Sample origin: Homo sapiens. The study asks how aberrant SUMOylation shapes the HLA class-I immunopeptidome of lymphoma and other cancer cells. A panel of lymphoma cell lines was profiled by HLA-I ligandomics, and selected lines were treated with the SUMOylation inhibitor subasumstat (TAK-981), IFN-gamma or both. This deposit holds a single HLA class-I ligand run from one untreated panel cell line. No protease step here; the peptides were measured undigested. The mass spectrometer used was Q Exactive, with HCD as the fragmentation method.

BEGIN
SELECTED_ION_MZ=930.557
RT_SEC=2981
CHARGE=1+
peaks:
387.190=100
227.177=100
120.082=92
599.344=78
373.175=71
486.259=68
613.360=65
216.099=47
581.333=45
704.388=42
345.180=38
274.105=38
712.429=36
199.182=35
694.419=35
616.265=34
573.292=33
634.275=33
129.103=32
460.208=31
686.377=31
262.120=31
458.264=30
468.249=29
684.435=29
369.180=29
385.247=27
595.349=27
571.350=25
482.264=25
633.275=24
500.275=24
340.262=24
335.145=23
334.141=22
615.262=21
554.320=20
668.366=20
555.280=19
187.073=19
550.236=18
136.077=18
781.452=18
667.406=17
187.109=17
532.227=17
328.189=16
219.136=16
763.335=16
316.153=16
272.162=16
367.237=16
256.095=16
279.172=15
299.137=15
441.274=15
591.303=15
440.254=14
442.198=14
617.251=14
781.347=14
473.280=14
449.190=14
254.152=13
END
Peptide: LLIGTDVSL - very likely, 90%
Mods: none; Chemical formula: C42H75N9O14; Theoretical neutral mass: 929.5433 Da; Bonds covered: 4 of 8; Source protein: DDB1- and CUL4-associated factor 1 (DCAF1, Q9Y4B6); Measured neutral mass: 929.550 Da
Assigned peaks:
m/z 387.190: int IGTD
m/z 227.177: b2
m/z 373.175: int GTDV
m/z 613.360: b6
m/z 704.388: y7
m/z 274.105: int GTD
m/z 712.429: b7
m/z 199.182: a2
m/z 694.419: b7-18
m/z 573.292: y6-18
m/z 686.377: y7-18
m/z 684.435: a7
m/z 385.247: int LIGT
m/z 595.349: b6-18
m/z 340.262: b3
m/z 781.452: b8-18
m/z 219.136: y2
m/z 316.153: int TDV
m/z 272.162: int IGT
m/z 256.095: int GTD-18
m/z 591.303: y6
m/z 254.152: int IGT-18